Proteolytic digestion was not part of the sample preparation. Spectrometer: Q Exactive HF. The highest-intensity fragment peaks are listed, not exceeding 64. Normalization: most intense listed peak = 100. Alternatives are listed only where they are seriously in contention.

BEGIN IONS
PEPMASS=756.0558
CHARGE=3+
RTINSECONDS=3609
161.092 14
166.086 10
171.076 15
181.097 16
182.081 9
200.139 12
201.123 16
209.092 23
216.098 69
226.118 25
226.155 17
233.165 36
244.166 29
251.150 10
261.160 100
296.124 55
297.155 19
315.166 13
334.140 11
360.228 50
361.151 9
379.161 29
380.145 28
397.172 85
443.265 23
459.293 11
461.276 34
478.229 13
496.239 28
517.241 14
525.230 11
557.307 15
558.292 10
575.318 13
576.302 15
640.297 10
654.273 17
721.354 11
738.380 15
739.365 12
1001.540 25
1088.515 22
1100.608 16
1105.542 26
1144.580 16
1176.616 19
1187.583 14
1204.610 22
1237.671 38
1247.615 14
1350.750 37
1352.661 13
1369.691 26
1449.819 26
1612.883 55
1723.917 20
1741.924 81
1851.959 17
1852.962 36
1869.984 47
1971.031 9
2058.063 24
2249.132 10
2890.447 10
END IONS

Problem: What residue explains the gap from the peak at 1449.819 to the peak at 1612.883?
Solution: With a residue mass of 163.063, tyrosine (Y) matches the gap of 163.064.

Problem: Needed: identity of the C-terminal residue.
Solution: That is lysine (K).

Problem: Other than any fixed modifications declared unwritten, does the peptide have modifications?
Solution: Yes. What should be reported: cyclisation to pyroglutamate on the N-terminus.

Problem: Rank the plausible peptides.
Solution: (pyro)-QPSTQEYVLHVYEHLSKPK
How sure: 0.99
Other possibilities: none close

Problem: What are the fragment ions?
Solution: 397.17 [b4], 1741.92 [y14], 1612.88 [y13], 296.12 [b3], 1869.98 [y15], 1237.67 [y10], 1350.75 [y11], 1852.96 [y15-NH3], 244.17 [y2], 379.16 [b4-H2O], 380.15 [b4-NH3], 1449.82 [y12], 1001.54 [y8], 2058.06 [y17], 209.09 [b2], 1723.92 [y14-H2O], 654.27 [b6], 226.16 [y2-H2O], 1851.96 [y15-H2O], 201.12 [internal LS], 181.10 [a2], 1100.61 [y9], 1247.62 [b11-H2O], 525.23 [b5], 459.29 [y4], 251.15 [internal LH], 1971.03 [y16]

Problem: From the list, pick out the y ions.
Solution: y2, y4, y8, y9, y10, y11, y12, y13, y14, y15, y16 and y17.

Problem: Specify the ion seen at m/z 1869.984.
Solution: mz=1869.984; ion=y15; description=the last 15 residues (QEYVLHVYEHLSKPK), charge 1+

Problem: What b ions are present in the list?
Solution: b2, b3, b4, b5 and b6.